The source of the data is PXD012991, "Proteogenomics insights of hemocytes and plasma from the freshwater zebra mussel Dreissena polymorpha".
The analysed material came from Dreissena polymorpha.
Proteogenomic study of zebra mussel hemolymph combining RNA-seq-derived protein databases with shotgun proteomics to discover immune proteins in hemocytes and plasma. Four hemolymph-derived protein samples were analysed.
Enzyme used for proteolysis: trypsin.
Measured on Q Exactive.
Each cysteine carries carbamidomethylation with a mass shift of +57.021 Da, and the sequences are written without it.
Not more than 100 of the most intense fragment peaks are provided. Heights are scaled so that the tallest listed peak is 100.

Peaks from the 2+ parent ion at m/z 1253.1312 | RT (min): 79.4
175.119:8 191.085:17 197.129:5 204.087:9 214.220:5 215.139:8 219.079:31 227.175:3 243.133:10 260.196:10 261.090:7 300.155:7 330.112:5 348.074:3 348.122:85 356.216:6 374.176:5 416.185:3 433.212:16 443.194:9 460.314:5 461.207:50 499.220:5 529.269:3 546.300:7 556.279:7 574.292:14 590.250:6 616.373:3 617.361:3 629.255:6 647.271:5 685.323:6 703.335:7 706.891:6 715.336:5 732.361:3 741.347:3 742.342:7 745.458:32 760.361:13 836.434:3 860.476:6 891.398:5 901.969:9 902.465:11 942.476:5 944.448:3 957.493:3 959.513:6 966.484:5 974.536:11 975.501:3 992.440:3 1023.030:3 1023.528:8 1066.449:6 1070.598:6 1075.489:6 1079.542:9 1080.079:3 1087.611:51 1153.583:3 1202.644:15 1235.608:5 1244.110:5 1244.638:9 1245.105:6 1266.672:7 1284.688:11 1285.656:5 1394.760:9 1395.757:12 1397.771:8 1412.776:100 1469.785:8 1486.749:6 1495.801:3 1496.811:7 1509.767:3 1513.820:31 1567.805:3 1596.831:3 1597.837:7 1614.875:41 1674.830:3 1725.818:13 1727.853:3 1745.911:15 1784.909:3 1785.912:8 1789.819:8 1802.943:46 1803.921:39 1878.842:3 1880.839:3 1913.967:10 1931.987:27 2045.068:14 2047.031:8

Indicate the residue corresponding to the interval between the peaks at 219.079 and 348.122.
The peaks are 129.043 apart, matching glutamate (E) with residue mass 129.043.

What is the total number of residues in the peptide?
Length: 22 residues.

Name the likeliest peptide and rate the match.
SMEILEGMTTPLDLNDRESLLK [0.99]

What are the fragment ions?
1412.78 y12 | 348.12 b3 | 1087.61 y9 | 461.21 b4 | 1802.94 y16 | 1614.88 y14 | 745.46 y6 | 219.08 b2 | 1513.82 y13 | 1931.99 y17 | 191.09 a2 | 433.21 a4 | 1202.64 y10 | 1745.91 y15 | 2045.07 y18 | 574.29 b5 | 760.36 b7 | 1395.76 y12-17 | 974.54 y8 | 902.47 y16^2+i | 243.13 internal EI | 260.20 y2 | 1913.97 y17-18 | 1394.76 y12-18 | 1244.64 precursor-17^2 | 901.97 y16^2 | 443.19 b4-18 | 1785.91 y16-17 | 215.14 internal EI-28 | 556.28 b5-18 | 742.34 b7-18 | 703.34 b6 | 546.30 a5 | 1597.84 y14-17 | 1496.81 y13-17 | 300.16 internal LEG | 261.09 internal ME | 1075.49 b10-18 | 1070.60 y9-17 | 860.48 y7 | 706.89 y12^2 | 356.22 internal EIL | 685.32 b6-18 | 891.40 b8 | 966.48 y17^2 | 460.31 y4 | 330.11 b3-18 | 374.18 internal MEI | 1244.11 precursor-18^2 | 1023.03 y18^2 | 1784.91 y16-18 | 992.44 b9 | 1495.80 y13-18 | 957.49 y8-17 | 227.18 internal IL | 732.36 a7